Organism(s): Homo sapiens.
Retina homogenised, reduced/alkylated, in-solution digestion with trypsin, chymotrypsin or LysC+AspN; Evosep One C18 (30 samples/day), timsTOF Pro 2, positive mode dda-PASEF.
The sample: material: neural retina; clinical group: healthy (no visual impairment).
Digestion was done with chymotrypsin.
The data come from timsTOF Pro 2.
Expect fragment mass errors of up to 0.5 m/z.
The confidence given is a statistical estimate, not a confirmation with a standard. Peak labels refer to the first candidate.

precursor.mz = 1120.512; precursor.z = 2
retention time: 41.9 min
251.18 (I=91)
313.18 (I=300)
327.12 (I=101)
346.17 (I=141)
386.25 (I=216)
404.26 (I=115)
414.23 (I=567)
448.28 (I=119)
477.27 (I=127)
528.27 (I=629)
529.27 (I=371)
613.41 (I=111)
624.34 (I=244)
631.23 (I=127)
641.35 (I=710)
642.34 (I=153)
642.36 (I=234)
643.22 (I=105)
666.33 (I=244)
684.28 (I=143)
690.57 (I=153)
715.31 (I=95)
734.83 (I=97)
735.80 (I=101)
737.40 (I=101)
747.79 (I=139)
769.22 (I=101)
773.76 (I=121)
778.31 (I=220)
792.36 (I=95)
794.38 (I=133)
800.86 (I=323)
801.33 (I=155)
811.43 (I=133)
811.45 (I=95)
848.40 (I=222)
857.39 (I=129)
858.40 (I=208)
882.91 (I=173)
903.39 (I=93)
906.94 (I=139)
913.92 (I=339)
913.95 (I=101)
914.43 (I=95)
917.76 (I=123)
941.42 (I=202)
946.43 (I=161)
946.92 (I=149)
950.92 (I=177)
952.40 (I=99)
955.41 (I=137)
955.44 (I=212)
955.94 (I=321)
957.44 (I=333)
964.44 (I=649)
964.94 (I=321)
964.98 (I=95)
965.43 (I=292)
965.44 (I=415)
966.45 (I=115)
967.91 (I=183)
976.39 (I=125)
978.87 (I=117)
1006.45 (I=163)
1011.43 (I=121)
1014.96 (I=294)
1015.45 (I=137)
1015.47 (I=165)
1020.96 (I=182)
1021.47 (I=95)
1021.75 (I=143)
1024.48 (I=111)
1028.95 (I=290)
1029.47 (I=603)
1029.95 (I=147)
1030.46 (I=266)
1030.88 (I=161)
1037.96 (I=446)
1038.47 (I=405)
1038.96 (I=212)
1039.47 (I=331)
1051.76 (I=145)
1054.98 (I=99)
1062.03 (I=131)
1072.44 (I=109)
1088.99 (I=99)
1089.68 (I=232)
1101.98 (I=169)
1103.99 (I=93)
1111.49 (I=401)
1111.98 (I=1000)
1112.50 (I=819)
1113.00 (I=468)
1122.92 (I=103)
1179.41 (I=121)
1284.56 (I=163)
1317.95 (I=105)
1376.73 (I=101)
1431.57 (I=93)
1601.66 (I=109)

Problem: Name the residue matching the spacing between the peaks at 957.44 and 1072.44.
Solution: Spacing 115.00 -> aspartate (D), residue mass 115.03.

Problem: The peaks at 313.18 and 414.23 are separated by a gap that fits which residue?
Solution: Delta = 101.05; match: threonine (T) (residue mass 101.05).

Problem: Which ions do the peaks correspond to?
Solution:
- 251.18: b2
- 313.18: y2
- 414.23: y3
- 528.27: y4
- 624.34: y5-NH3
- 641.35: y5
- 642.34: y5 iso1
- 666.33: b6
- 737.40: y6-NH3
- 792.36: b8-H2O
- 811.43: y7
- 913.92: b18++
- 957.44: b9
- 964.44: b19++
- 1037.96: b20++
- 1072.44: b10
- 1284.56: b13-NH3

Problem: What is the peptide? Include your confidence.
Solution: HLASEQGSFDGGDQGILNTFF
Confidence: 0.99
Not ruled out: none in contention

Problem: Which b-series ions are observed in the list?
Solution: b2, b6, b9, b10, b18, b19 and b20.